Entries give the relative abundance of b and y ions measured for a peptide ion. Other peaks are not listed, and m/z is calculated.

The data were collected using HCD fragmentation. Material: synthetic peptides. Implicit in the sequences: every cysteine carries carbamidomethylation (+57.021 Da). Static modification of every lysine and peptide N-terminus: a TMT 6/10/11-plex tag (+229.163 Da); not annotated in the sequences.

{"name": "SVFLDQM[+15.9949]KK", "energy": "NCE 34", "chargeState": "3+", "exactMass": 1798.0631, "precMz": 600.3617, "mz": [919.509, 791.450, 741.941, 733.534, 712.405, 692.407, 676.423, 618.873, 563.339, 562.331, 504.817, 440.788, 416.271, 376.276, 367.270, 317.202], "int": [4.35, 100.00, 6.52, 2.17, 4.35, 8.70, 13.05, 6.52, 23.91, 8.70, 86.96, 2.17, 23.91, 23.91, 13.05, 23.91], "label": ["b6", "b5", "y8^2", "y2", "b8^2", "y7^2", "b4", "y6^2", "b3", "y5^2", "y4^2", "y3^2", "b2", "y1", "y2^2", "b1"]}

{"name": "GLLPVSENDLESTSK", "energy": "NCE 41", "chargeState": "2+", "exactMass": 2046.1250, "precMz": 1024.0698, "mz": [1534.780, 1437.727, 1338.659, 1267.710, 1251.627, 1154.625, 1122.584, 1008.541, 925.556, 893.514, 796.513, 780.430, 709.481, 651.387, 610.413, 564.355, 513.360, 463.308, 400.276, 376.276, 287.192], "int": [9.00, 1.00, 7.00, 1.00, 2.00, 8.00, 5.00, 3.00, 3.00, 14.00, 4.00, 11.00, 10.00, 22.00, 6.00, 10.00, 66.99, 18.01, 100.00, 15.00, 39.99], "label": ["y12", "y11", "y10", "b10", "y9", "b9", "y8", "y7", "b7", "y6", "b6", "y5", "b5", "y4", "b4", "y3", "b3", "y2", "b2", "y1", "b1"]}

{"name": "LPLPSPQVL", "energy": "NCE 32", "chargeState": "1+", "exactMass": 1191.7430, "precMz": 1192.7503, "mz": [1061.656, 962.587, 850.503, 753.451, 737.476, 640.366, 553.391, 543.314, 456.282, 440.307, 343.254, 231.170], "int": [2.00, 5.00, 18.99, 4.00, 32.01, 48.00, 100.00, 4.00, 58.01, 25.00, 100.00, 8.00], "label": ["b8", "b7", "y8", "y7", "b5", "y6", "b3", "y5", "y4", "b2", "b1", "y2"]}

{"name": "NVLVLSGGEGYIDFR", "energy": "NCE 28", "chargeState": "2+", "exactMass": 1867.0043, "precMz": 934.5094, "mz": [1546.831, 1524.806, 1425.737, 1318.720, 1312.653, 1213.585, 1155.657, 1100.501, 1098.636, 1013.469, 969.593, 912.572, 855.550, 770.383, 768.518, 655.434, 556.366, 550.298, 443.282, 437.214, 344.213, 322.187, 175.119], "int": [10.00, 1.00, 5.00, 2.00, 5.00, 9.00, 1.00, 9.00, 5.00, 5.00, 2.00, 2.00, 7.00, 8.00, 16.00, 25.00, 25.00, 1.00, 22.00, 3.00, 15.00, 100.00, 6.00], "label": ["b13", "y14", "y13", "b11", "y12", "y11", "b10", "y10", "b9", "y9", "b8", "b7", "b6", "y6", "b5", "b4", "b3", "y4", "b2", "y3", "b1", "y2", "y1"]}

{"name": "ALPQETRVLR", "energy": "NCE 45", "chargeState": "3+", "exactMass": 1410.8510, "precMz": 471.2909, "mz": [998.574, 869.493, 768.445, 644.420, 639.403, 556.333, 513.301, 511.344, 499.791, 414.291, 387.271, 322.714, 301.207, 288.203, 272.190, 175.119], "int": [4.00, 2.00, 2.00, 2.00, 7.00, 2.00, 5.00, 2.00, 16.00, 100.00, 14.00, 17.00, 89.01, 10.00, 2.00, 46.00], "label": ["y8", "b6", "b5", "y5", "b4", "y9^2", "b7^2", "b3", "y8^2", "b2", "y3", "y5^2", "b1", "y2", "y4^2", "y1"]}

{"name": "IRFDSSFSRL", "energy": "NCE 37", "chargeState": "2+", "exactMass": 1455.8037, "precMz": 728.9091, "mz": [1169.615, 1082.583, 958.463, 935.515, 848.483, 811.394, 761.451, 696.367, 663.362, 646.424, 609.336, 585.311, 557.786, 541.795, 522.303, 499.355, 468.261, 424.745, 375.235, 343.254, 288.203, 132.102], "int": [17.00, 8.00, 15.00, 6.00, 3.00, 6.00, 87.99, 100.00, 93.99, 3.00, 5.00, 12.00, 7.00, 11.00, 3.00, 15.00, 10.00, 2.00, 6.00, 23.00, 5.00, 3.00], "label": ["b8", "b7", "y8", "b6", "b5", "y7", "b4", "y6", "b9^2", "b3", "y5", "b8^2", "y9^2", "b7^2", "y4", "b2", "b6^2", "b5^2", "y3", "b1", "y2", "y1"]}

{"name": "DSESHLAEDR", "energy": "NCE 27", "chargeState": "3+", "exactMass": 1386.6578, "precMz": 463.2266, "mz": [785.363, 740.369, 648.304, 607.280, 603.310, 561.272, 549.767, 490.226, 485.246, 449.727, 432.229, 419.188, 414.204, 393.185, 370.688, 290.146, 175.119], "int": [17.00, 6.00, 28.00, 17.00, 75.98, 23.00, 17.00, 100.00, 14.00, 37.99, 3.00, 14.00, 30.00, 96.00, 23.00, 22.00, 25.00], "label": ["b5", "y6", "b4", "b9^2", "y5", "b3", "b8^2", "y4", "b7^2", "b6^2", "b2", "y3", "y7^2", "b5^2", "y6^2", "y2", "y1"]}

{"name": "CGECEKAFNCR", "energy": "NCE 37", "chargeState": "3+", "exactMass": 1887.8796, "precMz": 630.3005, "mz": [1499.693, 1153.599, 1024.556, 865.338, 857.891, 777.876, 750.350, 736.296, 721.840, 720.854, 667.298, 657.318, 647.320, 611.802, 596.261, 577.303, 576.265, 512.782, 449.193, 447.222, 390.201, 335.150, 175.119], "int": [2.00, 3.00, 5.00, 30.00, 77.00, 68.02, 58.98, 14.00, 20.00, 56.98, 30.00, 46.00, 100.00, 85.01, 22.00, 14.00, 49.00, 49.00, 14.00, 14.00, 34.01, 17.00, 62.99], "label": ["y10", "y7", "y6", "b5", "b10^2", "b9^2", "y10^2", "b4", "y9^2", "b8^2", "y5", "y8^2", "b7^2", "b6^2", "y4", "y7^2", "b3", "y6^2", "y3", "b2", "b1", "y2", "y1"]}

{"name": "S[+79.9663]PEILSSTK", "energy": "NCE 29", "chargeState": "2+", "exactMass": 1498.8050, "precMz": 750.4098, "mz": [1103.651, 877.556, 849.432, 764.472, 736.348, 651.387, 623.264, 564.355, 552.329, 477.323, 397.169, 376.276], "int": [70.02, 12.00, 8.00, 28.00, 13.00, 27.00, 10.00, 10.00, 2.00, 9.00, 100.00, 12.00], "label": ["y8", "y6", "b5", "y5", "b4", "y4", "b3", "y3", "y8^2", "y2", "b1", "y1"]}

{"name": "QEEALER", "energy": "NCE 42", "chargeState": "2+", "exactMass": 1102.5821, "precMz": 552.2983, "mz": [929.478, 800.435, 746.368, 687.351, 617.325, 616.314, 488.283, 487.271, 417.246, 358.229, 304.162, 175.119], "int": [23.00, 33.01, 16.00, 87.01, 30.00, 60.99, 32.01, 29.00, 4.00, 23.00, 7.00, 100.00], "label": ["b6", "b5", "y6", "b4", "y5", "b3", "y4", "b2", "y3", "b1", "y2", "y1"]}

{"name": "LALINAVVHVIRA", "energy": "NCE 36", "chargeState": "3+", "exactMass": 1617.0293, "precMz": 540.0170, "mz": [1023.676, 978.584, 924.608, 864.541, 825.540, 793.504, 754.502, 694.436, 640.460, 595.367, 527.375, 458.309, 414.291, 397.256, 359.240, 347.722, 343.254, 298.187], "int": [8.00, 11.00, 28.00, 11.00, 75.00, 29.00, 60.99, 91.02, 60.99, 89.99, 100.00, 45.00, 21.00, 8.00, 18.01, 12.00, 9.00, 58.01], "label": ["b8", "y9", "b7", "y8", "b6", "y7", "b5", "y6", "b4", "y5", "b3", "y4", "b2", "y7^2", "y3", "y6^2", "b1", "y5^2"]}